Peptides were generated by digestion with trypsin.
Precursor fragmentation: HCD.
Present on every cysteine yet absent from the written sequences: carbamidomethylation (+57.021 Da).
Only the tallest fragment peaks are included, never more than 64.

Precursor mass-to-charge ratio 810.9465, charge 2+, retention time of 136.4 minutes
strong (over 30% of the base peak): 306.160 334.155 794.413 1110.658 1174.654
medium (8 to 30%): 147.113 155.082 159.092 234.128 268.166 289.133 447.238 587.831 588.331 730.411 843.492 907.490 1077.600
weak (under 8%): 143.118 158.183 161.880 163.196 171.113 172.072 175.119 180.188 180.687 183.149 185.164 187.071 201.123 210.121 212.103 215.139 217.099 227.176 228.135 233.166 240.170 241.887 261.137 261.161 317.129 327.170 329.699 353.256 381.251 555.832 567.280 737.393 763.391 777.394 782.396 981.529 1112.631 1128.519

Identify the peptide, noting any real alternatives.
#1 WFLPGILGGLATTM[+15.9949]K [near certain, 99%]

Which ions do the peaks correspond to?
334.16 b2 | 306.16 a2 | 1174.65 y12 | 1110.66 y12-CH4SO | 794.41 y8 | 907.49 y9 | 268.17 internal-LPG | 588.33 y12++ isotope | 587.83 y12++ | 730.41 y8-CH4SO | 1077.60 y11 | 159.09 imm W | 447.24 b3 | 155.08 internal-PG | 147.11 y1 | 843.49 y9-CH4SO | 567.28 y5 | 233.17 internal-FL-CO | 555.83 y12-CH4SO++ | 381.25 internal-LPGI | 777.39 y8-NH3 | 737.39 y7 | 261.16 internal-FL | 171.11 internal-GI | 227.18 internal-IL | 228.14 internal-LGG | 143.12 internal-GI-CO